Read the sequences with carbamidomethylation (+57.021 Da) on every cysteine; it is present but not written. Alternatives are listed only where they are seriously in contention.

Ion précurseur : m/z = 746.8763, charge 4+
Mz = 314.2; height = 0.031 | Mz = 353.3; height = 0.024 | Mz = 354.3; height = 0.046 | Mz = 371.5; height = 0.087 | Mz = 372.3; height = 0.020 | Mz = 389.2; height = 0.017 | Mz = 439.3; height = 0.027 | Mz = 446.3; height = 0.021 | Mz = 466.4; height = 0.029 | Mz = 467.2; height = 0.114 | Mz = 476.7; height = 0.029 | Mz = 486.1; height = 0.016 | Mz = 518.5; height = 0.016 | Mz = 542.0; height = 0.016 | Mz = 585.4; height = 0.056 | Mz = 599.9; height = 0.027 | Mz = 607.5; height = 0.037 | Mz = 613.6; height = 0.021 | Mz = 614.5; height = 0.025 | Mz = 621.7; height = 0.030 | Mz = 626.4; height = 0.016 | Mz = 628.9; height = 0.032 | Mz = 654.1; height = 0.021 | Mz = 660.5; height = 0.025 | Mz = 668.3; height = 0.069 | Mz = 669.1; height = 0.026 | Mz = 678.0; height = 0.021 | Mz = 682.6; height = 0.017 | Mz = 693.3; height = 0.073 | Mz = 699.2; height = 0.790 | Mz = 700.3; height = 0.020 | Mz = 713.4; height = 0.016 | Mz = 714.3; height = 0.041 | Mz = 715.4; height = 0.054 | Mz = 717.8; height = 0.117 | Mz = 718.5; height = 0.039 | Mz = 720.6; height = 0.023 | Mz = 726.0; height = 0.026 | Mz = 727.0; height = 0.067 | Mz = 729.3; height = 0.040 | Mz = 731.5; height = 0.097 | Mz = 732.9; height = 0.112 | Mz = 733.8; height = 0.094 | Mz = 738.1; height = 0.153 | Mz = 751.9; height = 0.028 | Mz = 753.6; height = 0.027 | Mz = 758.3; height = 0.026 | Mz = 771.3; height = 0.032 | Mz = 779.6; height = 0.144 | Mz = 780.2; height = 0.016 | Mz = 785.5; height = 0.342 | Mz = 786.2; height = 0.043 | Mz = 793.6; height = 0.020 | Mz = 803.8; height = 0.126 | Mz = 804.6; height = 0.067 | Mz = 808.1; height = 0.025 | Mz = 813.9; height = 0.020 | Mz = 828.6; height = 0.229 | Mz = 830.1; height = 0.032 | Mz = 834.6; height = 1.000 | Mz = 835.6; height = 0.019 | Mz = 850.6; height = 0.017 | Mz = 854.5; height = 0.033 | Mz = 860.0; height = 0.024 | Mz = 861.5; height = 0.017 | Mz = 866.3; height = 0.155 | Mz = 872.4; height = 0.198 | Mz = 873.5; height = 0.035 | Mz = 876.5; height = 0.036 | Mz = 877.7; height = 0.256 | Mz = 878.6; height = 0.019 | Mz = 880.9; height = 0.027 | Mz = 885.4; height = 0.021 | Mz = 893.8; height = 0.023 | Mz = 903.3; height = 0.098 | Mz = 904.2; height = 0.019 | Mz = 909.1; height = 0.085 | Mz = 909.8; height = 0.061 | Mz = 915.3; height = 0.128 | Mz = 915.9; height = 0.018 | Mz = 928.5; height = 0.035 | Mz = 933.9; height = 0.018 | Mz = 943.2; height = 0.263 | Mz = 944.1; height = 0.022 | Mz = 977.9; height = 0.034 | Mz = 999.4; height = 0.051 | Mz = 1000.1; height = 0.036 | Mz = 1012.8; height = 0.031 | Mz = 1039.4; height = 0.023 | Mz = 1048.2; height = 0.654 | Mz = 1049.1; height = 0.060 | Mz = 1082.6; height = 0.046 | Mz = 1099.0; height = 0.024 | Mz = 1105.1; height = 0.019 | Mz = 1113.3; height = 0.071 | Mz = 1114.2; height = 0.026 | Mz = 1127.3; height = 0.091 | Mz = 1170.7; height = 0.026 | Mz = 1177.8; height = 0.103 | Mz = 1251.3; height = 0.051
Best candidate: QLEIFTGTPIMFTAVHNINDDR(+10.01)FER(+10.01)
Reliability: secure, 99%
PTMs: a heavy SILAC label on R22 and a heavy SILAC label on R25
Bonds covered: 10 of 24
Source protein: Putative 5'(3')-deoxyribonucleotidase (SAV0725, P66840)
Order taken from the database: Q1-L2, E3-I4, P9-I10, T13-A14, V15-R25
Matched peaks: 717.8 -> y11 2+; 803.8 -> y13 2+; 877.7 -> y14 2+; 943.2 -> y15 2+; 1048.2 -> y17 2+; 699.2 -> y17 3+; 732.9 -> y18 3+; 1127.3 -> y19 2+; 1177.8 -> y20 2+; 785.5 -> y20 3+; 1251.3 -> y21 2+; 834.6 -> y21 3+; 915.3 -> y23 3+; 779.6 -> y20-H2O 3+; 467.2 -> b4-NH3; 714.3 -> b6-H2O; 715.4 -> b6-NH3; 1082.6 -> b10-H2O; 731.5 -> b13-H2O 2+; 872.4 -> b8-H2O or y22 3+

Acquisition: The specimen is from Staphylococcus aureus subsp. aureus str. Newman. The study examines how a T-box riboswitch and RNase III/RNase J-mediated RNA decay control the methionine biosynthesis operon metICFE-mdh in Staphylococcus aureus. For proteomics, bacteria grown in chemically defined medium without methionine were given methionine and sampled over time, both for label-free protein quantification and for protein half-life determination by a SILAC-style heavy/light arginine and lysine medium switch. For digestion, trypsin was used. Fragmented by CID. Fragments were measured at unit resolution, so match them within 0.5 m/z.